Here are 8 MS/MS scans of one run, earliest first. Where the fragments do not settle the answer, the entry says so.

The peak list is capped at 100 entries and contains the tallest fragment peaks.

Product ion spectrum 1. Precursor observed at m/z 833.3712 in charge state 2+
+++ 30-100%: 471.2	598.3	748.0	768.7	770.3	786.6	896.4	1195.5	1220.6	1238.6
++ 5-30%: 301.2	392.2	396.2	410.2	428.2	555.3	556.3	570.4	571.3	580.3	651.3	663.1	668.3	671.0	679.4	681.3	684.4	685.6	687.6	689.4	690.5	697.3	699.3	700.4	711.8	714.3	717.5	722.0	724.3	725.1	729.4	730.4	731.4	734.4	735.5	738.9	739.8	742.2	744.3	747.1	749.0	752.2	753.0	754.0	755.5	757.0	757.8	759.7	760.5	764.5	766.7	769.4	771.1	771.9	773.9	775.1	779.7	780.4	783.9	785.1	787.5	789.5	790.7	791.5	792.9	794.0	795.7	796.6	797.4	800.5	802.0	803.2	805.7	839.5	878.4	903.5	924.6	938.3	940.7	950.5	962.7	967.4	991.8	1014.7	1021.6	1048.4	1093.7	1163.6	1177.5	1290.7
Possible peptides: not identified

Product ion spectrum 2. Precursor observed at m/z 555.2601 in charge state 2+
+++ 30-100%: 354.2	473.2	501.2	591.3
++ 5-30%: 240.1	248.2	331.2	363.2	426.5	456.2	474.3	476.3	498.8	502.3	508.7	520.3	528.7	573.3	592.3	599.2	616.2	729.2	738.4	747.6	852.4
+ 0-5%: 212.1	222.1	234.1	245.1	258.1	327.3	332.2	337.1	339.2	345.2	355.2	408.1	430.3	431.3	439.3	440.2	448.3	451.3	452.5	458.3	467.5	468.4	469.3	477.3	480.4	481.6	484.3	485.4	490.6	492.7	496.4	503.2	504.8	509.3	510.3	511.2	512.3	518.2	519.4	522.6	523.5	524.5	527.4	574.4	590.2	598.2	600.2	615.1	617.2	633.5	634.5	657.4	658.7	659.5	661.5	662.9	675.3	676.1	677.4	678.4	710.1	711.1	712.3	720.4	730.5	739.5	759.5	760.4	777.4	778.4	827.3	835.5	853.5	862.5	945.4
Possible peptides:
#1 EQNFDLDTK: 0.99
Assignments:
y5 591.3
b4-18 501.2
b3-18 354.2
y7 852.4
y4 476.3
y3 363.2
y6 738.4
b5-18 616.2
y2 248.2
b2-18 240.1
b4-18 13C 502.3
y5 13C 592.3
y5-18 573.3
y7 13C 853.5
y6 13C 739.5
y6-18 720.4
b8-18 945.4
y4-18 458.3
b7 862.5
y3-18 345.2
b2 258.1
y4 13C 477.3

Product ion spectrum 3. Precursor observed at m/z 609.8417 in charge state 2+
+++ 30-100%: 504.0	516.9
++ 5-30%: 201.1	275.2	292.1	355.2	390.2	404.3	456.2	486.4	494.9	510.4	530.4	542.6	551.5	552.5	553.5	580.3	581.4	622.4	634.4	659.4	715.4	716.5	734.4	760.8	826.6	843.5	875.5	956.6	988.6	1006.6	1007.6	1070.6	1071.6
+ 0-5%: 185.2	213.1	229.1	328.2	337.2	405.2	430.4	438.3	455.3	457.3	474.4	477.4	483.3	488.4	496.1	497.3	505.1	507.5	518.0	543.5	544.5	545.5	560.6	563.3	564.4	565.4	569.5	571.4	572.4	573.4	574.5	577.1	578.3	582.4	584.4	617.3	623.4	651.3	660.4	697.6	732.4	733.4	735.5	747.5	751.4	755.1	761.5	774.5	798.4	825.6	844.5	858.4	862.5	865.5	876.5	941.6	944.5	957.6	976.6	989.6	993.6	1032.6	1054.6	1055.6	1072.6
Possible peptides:
#1 LVYQLPDDKK: 0.99
Assignments:
y8^2+ 504.0
y6 715.4
y8 1006.6
y8-18^2+ 494.9
y7 843.5
y8 13C 1007.6
y2 275.2
y6 13C 716.5
y3 390.2
y8-18 988.6
y7 13C 844.5
b5 617.3
b9-18 1054.6
a2 185.2
b8 944.5
b2 213.1

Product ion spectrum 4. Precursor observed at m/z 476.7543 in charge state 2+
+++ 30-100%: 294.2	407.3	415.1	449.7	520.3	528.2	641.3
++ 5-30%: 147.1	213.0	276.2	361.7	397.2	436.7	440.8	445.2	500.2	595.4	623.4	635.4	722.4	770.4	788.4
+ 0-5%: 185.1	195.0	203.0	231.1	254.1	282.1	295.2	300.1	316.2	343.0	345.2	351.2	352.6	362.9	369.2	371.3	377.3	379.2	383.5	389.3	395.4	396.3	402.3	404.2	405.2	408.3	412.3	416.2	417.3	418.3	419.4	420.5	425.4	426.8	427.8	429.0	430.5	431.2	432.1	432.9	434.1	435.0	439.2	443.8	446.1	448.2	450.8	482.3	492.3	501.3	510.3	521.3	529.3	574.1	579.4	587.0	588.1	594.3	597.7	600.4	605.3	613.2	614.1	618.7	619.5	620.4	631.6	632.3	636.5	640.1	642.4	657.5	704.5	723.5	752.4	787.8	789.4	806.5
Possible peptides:
#1 ETSDLLFK: 0.98
Assignments:
y3 407.3
y2 294.2
b5-18 528.2
b6-18 641.3
b4-18 415.1
y4 520.3
b7-18 788.4
y6 722.4
y5 635.4
y6^2+ 361.7
y1 147.1
y2-18 276.2
b2-18 213.0
b6-18 13C 642.4
b5-18 13C 529.3
y6 13C 723.5
b7-18 13C 789.4
b2 231.1
y3-18 389.3
b4-18 13C 416.2
y3 13C 408.3
y4 13C 521.3
y5 13C 636.5

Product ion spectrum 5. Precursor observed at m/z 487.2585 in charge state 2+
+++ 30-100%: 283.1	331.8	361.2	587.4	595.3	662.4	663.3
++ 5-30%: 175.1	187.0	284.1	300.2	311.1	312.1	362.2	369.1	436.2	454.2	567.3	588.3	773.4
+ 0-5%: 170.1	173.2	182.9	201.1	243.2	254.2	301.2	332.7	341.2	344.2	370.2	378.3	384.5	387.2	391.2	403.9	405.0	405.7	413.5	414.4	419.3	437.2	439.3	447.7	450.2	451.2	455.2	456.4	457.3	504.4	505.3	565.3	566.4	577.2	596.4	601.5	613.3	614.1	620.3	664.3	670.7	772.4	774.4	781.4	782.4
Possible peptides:
#1 EAGELIWR: 0.65
Assignments:
y2 361.2
y4 587.4
b6-18 595.3
b4-18 369.1
y6 773.4
y2 13C 362.2
y4 13C 588.3
y1 175.1
b6-18 13C 596.4
b7-18 781.4
b4 387.2
y2-17 344.2
y3-17 457.3
b4-18 13C 370.2
y6 13C 774.4
b7-18 13C 782.4

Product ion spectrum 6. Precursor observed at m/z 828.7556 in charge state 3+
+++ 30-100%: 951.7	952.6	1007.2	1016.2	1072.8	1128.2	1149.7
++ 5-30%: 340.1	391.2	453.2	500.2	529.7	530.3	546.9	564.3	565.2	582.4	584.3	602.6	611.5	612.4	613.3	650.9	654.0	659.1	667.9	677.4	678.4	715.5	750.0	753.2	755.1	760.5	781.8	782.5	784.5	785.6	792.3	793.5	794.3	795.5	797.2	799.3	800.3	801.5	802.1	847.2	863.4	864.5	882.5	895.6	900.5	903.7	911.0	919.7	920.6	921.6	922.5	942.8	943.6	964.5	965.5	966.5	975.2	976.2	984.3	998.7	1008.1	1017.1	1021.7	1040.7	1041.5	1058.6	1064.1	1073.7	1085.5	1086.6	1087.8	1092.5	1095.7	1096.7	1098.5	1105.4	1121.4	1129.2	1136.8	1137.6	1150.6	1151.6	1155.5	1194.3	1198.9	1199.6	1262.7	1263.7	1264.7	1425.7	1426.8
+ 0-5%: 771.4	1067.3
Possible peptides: no reliable match

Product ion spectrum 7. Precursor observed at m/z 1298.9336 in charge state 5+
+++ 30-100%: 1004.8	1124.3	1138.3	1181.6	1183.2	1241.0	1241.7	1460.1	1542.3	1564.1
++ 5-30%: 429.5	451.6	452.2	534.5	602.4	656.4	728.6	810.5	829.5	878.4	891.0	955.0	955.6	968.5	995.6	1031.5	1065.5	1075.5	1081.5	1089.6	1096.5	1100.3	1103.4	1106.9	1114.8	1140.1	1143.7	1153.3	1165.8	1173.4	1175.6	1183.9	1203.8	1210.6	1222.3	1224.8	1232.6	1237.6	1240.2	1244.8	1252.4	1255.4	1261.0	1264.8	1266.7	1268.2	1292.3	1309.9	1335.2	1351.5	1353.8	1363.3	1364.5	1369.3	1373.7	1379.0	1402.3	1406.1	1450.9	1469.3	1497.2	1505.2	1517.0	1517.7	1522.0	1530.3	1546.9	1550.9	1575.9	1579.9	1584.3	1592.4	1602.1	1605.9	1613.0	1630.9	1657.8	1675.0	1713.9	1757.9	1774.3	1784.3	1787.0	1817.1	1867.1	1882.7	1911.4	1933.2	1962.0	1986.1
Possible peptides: no confident match

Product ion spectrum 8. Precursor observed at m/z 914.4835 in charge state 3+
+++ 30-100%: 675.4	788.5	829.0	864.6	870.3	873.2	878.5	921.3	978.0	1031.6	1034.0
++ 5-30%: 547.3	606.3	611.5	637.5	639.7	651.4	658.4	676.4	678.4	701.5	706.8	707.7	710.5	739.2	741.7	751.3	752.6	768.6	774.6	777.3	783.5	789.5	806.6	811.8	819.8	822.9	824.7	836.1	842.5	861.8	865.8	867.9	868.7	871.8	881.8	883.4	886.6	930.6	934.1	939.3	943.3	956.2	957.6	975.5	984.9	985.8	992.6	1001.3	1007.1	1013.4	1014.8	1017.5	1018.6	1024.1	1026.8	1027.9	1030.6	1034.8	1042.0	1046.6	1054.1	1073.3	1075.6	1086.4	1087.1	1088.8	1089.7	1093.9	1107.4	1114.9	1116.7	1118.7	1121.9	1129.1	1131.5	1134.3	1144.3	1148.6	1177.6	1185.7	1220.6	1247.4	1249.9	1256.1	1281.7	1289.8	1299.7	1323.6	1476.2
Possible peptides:
#1 IGELLLANDFVNLEDALLIQDEAGR: 0.90
Assignments:
b18^2+ 978.0
y7 788.5
b16^2+ 864.6
y6 675.4
b17^2+ 921.3
b19^2+ 1034.0
b11 1185.7
y9 1014.8
y6 13C 676.4
y5 547.3
y6-17 658.4
y7 13C 789.5
b8 824.7
b12 1299.7
b7 710.5
b8-18 806.6

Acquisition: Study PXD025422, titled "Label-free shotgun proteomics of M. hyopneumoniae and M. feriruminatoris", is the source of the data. Species listed for the study: Mesomycoplasma hyopneumoniae 232 and Mycoplasma feriruminatoris. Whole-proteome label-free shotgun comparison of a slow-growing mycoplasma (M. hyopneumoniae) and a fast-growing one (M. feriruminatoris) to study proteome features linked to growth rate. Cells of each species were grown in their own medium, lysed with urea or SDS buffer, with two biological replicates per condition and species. Sample details: strain: 232; material: cells; medium: Hayflick medium without glucose with 0.5% sodium pyruvate; time: 48 h growth. Cleavage enzyme: trypsin. Fragmentation by CID; spectra measured on LTQ Orbitrap Velos. Fragment masses are of low resolution, good to about 0.5 m/z.